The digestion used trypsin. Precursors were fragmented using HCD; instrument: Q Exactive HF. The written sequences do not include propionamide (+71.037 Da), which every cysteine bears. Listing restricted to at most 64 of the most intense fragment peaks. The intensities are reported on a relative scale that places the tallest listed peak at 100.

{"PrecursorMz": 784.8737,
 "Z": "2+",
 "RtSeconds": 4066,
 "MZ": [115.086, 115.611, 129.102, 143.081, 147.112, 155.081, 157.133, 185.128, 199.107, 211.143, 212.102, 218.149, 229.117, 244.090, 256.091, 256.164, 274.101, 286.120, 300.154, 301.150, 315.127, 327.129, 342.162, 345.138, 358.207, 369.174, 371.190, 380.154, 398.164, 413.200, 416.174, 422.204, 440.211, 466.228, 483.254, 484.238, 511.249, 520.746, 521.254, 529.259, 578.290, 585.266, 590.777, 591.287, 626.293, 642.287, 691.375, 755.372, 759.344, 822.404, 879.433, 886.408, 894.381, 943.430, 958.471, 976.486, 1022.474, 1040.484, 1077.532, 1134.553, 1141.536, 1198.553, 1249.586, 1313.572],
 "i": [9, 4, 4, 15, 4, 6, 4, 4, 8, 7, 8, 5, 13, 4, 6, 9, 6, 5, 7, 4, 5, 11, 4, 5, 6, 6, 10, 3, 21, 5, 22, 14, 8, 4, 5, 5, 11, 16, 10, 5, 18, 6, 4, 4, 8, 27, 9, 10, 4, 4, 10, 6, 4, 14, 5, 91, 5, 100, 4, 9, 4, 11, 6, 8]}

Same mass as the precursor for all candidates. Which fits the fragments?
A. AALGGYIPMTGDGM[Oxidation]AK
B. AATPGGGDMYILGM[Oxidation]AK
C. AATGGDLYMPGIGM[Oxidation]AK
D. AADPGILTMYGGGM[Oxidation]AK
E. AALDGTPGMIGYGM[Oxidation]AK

E

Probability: 0.99
Explained peaks:
y1: 147.112
y2: 218.149
y4: 422.204
y5: 585.266
y6: 642.287
y7: 755.372
y8: 886.408
y9: 943.430
y10: 1040.484
y10 2+: 520.746
y11: 1141.536
y12: 1198.553
y13: 1313.572
b2: 143.081
b3: 256.164
b4: 371.190
b6: 529.259
y1-H2O: 129.102
y4-CH4SO: 358.207
y6-CH4SO: 578.290
y7-CH4SO: 691.375
y9-CH4SO: 879.433
y10-CH4SO: 976.486
y11-CH4SO: 1077.532
y12-CH4SO: 1134.553
y12-H2O 2+: 590.777
y13-CH4SO: 1249.586
b6-H2O: 511.249
a2: 115.086
int PG: 155.081
int AL-CO: 157.133
int AL: 185.128
int TP: 199.107
int LD: 229.117
int DGT-H2O: 256.091
int DGT: 274.101
int PGM: 286.120
int ALD: 300.154